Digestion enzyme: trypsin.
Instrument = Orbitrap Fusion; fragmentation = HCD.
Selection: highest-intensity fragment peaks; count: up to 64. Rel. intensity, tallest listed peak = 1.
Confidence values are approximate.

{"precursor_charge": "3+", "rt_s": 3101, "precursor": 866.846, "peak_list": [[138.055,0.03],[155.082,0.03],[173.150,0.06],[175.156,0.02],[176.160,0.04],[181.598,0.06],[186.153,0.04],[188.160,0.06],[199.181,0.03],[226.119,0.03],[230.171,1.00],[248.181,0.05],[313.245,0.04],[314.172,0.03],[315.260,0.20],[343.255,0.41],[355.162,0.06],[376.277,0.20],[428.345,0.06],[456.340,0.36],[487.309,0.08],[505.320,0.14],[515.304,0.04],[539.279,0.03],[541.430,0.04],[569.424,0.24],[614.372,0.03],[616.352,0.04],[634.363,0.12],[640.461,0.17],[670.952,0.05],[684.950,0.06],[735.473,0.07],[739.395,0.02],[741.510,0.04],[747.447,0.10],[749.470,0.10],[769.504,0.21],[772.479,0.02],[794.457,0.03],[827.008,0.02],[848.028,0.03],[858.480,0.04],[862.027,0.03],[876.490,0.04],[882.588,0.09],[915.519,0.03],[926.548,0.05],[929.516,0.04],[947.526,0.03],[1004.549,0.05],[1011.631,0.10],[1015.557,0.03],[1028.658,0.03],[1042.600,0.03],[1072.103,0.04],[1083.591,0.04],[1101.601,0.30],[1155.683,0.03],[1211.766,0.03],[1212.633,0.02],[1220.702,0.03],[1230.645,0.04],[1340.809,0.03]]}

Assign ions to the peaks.
230.171: whole tag; 343.255: b1; 456.340: b2; 1101.601: y8; 569.424: b3; 769.504: b5; 376.277: y1; 315.260: a1; 640.461: b4; 505.320: y2; 634.363: y3; 749.470: b9^2; 1011.631: b7; 747.447: y4; 882.588: b6; 487.309: y2-18; 355.162: internal EPGA; 428.345: a2; 684.950: b8^2; 926.548: b13^2; 1004.549: y7; 876.490: y5; 1083.591: y8-18; 741.510: a5; 541.430: a3; 616.352: y3-18; 1230.645: y9; 1072.103: y15^2; 858.480: y5-18; 929.516: y6-18; 794.457: y10^2; 862.027: b12^2; 1015.557: y14^2; 947.526: y6; 314.172: internal LAE; 226.119: internal PGA; 915.519: y12^2; 155.082: internal PG; 1212.633: y9-18

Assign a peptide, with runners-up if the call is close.
[TMT6plex]-LLLAELEK[TMT6plex]EPGAEIEEK[TMT6plex], 0.99

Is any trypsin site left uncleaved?
The count is 1, after K8.

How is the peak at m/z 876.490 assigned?
What appears at m/z 876.490 is y5, namely the last 5 residues (EIEEK), charge 1+.